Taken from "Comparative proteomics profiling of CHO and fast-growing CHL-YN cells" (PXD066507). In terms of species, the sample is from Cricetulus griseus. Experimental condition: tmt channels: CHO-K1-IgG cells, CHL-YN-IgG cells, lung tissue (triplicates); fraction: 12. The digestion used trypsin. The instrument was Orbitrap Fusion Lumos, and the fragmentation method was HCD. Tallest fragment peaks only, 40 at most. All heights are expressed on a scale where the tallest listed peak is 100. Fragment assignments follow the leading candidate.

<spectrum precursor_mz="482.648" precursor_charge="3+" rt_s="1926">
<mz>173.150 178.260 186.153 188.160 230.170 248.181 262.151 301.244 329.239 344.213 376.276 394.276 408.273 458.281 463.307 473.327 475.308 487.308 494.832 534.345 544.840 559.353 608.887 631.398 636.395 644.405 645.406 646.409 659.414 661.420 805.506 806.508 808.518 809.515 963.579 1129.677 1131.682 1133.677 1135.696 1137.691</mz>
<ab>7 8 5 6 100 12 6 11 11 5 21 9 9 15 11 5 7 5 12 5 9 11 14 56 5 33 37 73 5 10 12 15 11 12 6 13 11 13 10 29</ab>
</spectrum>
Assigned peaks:
230.170 intact tag
301.244 a1
329.239 b1
376.276 y1
408.273 b3(2+)
458.281 b2
463.307 y2
494.832 y5(2+)
534.345 y3
559.353 y6(2+)
631.398 y4
Peptide: (+229.16)-VEK(+229.16)PASK(+229.16)
Probability correct: 0.99
Modified residues: a TMT 6/10/11-plex tag on the N-terminus, a TMT 6/10/11-plex tag on K3 and a TMT 6/10/11-plex tag on K7 | Formula: C57[13C]12H119N12[15N]3O17 | Share of listed intensity explained: 40% | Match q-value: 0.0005 | Neutral mass: 1444.922 Da | Order not fixed by the main ion series: none